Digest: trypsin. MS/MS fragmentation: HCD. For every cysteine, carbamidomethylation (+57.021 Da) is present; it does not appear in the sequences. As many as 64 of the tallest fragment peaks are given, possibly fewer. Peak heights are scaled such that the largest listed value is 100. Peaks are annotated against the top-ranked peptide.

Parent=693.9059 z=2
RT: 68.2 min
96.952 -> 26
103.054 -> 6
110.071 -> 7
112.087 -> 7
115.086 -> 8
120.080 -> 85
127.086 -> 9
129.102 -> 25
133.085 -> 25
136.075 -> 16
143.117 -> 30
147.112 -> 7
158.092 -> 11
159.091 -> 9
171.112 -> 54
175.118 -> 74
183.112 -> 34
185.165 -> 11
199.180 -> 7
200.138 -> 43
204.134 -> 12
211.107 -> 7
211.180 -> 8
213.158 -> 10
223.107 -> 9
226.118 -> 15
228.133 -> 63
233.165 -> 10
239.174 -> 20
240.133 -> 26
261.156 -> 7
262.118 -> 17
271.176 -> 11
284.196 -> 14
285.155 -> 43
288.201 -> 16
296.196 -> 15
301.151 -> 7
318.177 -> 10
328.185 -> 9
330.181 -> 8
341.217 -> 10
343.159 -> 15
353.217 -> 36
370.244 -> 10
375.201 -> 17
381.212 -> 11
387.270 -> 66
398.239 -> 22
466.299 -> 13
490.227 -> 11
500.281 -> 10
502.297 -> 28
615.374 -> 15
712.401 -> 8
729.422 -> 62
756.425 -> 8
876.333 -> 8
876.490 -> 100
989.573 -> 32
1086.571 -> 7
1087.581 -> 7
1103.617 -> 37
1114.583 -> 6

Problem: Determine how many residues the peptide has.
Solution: 12 residues long.

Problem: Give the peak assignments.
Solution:
m/z 112.087: immonium R-NH3
m/z 120.080: immonium F
m/z 143.117: a2
m/z 158.092: y1-NH3
m/z 171.112: b2
m/z 175.118: y1
m/z 185.165: int(VI-CO)
m/z 200.138: int(LN-CO)
m/z 213.158: int(VI)
m/z 228.133: int(LN)
m/z 262.118: int(FN)
m/z 271.176: y2-NH3
m/z 284.196: b3
m/z 285.155: int(GLN)
m/z 288.201: y2
m/z 328.185: int(IDV)
m/z 341.217: int(LNL)
m/z 343.159: int(NID)
m/z 370.244: y3-NH3
m/z 375.201: int(NLF)
m/z 381.212: b4-NH3
m/z 387.270: y3
m/z 398.239: b4
m/z 490.227: int(FNID)
m/z 502.297: y4
m/z 615.374: y5
m/z 712.401: y6-NH3
m/z 729.422: y6
m/z 876.490: y7
m/z 989.573: y8
m/z 1103.617: y9

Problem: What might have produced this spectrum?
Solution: LGLNLFNIDVIR (confidence 99%)